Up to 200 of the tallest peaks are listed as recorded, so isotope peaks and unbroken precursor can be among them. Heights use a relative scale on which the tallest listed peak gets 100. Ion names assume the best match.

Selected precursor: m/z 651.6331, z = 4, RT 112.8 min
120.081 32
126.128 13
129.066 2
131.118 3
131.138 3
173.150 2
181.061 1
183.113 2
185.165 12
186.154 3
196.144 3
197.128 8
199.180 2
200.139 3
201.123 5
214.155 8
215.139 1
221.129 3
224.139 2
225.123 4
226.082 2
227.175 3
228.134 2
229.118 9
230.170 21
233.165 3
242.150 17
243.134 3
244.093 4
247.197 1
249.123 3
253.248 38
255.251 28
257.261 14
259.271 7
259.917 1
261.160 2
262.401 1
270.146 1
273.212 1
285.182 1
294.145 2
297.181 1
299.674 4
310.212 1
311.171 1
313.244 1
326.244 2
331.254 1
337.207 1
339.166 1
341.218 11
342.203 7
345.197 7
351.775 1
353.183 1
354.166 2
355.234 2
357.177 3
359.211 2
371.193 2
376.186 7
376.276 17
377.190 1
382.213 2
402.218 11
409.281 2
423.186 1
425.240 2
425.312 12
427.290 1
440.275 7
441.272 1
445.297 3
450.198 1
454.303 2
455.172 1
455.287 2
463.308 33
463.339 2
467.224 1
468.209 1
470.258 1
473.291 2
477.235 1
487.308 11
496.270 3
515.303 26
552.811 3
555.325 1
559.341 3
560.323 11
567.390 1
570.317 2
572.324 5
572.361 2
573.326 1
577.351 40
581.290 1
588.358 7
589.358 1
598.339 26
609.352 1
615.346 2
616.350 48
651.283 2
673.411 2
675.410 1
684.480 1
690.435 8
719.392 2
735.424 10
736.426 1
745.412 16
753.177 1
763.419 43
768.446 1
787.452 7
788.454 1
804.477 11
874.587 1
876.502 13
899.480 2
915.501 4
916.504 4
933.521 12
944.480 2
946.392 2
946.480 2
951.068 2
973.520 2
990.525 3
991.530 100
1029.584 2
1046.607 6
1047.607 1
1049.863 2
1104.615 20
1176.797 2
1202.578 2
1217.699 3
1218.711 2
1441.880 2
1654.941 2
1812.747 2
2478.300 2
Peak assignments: 120.081 F immonium; 126.128 reporter; 131.138 reporter; 197.128 LT-H2O internal; 199.180 LI-CO internal; 200.139 NL-CO internal; 201.123 LD-CO internal; 214.155 IQ-CO internal; 215.139 LT internal; 221.129 TF-CO internal; 225.123 IE-H2O internal; 226.082 EN-H2O internal; 227.175 LI internal; 228.134 NL internal; 229.118 LD internal; 230.170 cleaved tag; 233.165 FL-CO internal; 242.150 IQ internal; 243.134 IE internal; 244.093 EN internal; 249.123 TF internal; 261.160 FL internal; 326.244 LIV internal; 337.207 y4-NH3++; 339.166 IEN-H2O internal; 341.218 VIQ internal; 342.203 LDL internal; 345.197 b1; 353.183 QIE-H2O internal; 355.234 IQI internal; 357.177 IEN internal; 371.193 QIE internal; 376.186 FLD internal; 376.276 y1; 377.190 FLD internal isotope; 402.218 b2; 441.272 DLIV internal; 445.297 y2-H2O; 454.303 IVIQ internal; 455.287 LDLI internal; 463.308 y2; 470.258 IENL internal; 477.235 TFLD internal; 487.308 a3; 515.303 b3; 559.341 y3-H2O; 560.323 y3-NH3; 577.351 y3; 588.358 a4; 589.358 a4 isotope; 598.339 b4-H2O; 616.350 b4; 673.411 y4-NH3; 690.435 y4; 735.424 a5; 736.426 a5 isotope; 745.412 b5-H2O; 763.419 b5; 787.452 y5-NH3; 788.454 y5-NH3 isotope; 804.477 y5; 876.502 b6; 933.521 y6; 973.520 b7-H2O; 991.530 b7; 1029.584 y7-NH3; 1046.607 y7; 1047.607 y7 isotope; 1104.615 b8; 1217.699 b9; 1218.711 b9 isotope
Plausible peptides:
#1 [TMT6plex]-DGLTFLDLIVIQIENLNSK[TMT6plex] [99%]
Modified residues: a TMT 6/10/11-plex tag on the N-terminus and a TMT 6/10/11-plex tag on K19
Intensity explained: 75%
Measured neutral mass: 2602.503 Da
Residues the ladder does not order: V10-Q12

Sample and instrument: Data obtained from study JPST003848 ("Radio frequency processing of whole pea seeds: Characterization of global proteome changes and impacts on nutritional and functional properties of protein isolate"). The origin of the sample is Lathyrus oleraceus subsp. oleraceus. Recorded for this sample: material: seed protein isolate. Proteins were proteolysed with trypsin. Mass spectrometer used: Q Exactive.